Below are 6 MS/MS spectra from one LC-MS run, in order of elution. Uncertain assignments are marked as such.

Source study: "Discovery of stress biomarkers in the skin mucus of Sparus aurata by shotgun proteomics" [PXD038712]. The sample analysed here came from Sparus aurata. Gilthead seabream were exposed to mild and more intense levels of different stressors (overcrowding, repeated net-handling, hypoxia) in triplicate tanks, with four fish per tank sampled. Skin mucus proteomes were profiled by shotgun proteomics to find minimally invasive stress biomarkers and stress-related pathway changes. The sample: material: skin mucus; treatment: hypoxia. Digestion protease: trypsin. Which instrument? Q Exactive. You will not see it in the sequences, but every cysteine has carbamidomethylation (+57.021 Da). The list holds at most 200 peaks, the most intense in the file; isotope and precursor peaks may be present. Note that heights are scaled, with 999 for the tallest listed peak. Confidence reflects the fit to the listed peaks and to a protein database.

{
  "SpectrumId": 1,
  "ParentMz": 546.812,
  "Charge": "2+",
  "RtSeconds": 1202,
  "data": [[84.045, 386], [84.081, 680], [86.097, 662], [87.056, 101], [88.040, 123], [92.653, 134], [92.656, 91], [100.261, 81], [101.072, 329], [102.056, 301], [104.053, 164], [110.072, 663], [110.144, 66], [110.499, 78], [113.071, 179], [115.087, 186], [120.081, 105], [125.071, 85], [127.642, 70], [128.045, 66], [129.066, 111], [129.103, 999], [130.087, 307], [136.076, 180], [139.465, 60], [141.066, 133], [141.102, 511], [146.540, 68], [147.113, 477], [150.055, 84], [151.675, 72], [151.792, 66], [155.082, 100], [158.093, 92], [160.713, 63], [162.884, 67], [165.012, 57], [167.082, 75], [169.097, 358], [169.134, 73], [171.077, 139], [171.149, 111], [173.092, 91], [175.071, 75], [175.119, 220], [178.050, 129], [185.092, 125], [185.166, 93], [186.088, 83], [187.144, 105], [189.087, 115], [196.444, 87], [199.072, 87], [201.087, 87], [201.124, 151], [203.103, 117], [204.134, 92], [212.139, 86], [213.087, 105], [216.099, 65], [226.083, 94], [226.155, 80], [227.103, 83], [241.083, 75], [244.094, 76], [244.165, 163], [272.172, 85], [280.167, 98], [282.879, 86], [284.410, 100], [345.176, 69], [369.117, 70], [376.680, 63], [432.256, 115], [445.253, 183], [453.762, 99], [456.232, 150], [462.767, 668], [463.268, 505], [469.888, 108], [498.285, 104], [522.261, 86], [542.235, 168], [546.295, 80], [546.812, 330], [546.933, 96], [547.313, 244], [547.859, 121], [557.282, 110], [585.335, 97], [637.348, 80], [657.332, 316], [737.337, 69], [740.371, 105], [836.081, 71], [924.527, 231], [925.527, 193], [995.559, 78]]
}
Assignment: not identified

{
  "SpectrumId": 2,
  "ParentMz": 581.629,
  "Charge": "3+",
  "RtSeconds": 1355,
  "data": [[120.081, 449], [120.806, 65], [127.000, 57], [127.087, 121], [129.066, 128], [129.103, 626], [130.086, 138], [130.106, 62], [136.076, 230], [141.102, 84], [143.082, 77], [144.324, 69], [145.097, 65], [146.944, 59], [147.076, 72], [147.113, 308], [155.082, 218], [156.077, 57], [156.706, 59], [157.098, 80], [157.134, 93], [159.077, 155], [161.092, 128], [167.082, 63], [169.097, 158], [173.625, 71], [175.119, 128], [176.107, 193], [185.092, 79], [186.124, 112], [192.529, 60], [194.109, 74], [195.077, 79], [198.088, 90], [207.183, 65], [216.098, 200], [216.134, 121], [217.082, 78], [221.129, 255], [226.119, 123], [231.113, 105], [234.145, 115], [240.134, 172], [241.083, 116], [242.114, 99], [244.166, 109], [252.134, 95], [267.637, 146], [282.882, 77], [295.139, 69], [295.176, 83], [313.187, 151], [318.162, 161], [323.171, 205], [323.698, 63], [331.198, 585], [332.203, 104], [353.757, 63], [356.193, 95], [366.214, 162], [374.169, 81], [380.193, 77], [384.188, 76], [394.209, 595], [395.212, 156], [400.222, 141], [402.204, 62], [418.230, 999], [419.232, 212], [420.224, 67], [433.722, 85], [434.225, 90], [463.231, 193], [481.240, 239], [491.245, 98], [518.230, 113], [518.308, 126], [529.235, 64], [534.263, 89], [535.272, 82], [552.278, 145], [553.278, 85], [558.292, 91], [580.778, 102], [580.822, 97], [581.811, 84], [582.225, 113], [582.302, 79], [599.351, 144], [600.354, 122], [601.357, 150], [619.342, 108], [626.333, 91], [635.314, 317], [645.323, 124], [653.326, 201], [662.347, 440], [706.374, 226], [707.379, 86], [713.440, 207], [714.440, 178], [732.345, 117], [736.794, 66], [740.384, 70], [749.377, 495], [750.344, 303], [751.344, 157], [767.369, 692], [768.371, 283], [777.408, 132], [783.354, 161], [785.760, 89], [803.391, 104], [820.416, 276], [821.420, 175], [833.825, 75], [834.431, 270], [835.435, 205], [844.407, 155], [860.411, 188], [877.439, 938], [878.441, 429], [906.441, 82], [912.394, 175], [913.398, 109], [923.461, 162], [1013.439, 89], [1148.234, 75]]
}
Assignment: not identified

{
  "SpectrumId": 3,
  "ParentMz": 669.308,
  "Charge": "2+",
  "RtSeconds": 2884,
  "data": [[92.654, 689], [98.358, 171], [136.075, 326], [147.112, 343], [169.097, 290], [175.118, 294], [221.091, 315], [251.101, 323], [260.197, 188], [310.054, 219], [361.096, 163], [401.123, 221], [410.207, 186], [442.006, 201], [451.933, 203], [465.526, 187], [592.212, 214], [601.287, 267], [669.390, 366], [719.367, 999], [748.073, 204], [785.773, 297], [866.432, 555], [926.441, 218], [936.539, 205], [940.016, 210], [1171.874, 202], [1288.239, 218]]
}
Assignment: unknown

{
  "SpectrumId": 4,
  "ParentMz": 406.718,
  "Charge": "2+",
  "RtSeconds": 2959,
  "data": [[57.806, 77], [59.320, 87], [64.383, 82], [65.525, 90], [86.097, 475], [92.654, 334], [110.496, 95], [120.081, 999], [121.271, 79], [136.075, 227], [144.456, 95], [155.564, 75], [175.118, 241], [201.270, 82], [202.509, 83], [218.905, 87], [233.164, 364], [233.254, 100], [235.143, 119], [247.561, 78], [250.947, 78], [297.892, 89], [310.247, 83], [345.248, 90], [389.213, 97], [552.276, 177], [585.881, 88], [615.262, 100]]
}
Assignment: none found

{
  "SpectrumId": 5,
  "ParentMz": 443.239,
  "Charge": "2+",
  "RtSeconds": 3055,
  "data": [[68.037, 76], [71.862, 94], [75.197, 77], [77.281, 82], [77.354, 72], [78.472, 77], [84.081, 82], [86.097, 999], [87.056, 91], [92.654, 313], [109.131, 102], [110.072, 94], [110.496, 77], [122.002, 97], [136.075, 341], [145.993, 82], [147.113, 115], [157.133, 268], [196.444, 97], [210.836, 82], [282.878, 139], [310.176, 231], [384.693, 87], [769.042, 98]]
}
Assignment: no confident match

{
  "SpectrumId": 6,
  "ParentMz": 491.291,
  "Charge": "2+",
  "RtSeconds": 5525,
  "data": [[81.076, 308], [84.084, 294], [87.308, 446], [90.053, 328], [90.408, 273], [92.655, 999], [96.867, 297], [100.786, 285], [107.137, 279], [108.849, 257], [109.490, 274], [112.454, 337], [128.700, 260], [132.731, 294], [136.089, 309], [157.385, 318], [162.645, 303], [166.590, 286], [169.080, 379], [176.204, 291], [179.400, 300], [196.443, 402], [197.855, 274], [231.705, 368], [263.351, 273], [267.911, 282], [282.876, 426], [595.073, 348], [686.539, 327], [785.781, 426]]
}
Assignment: none found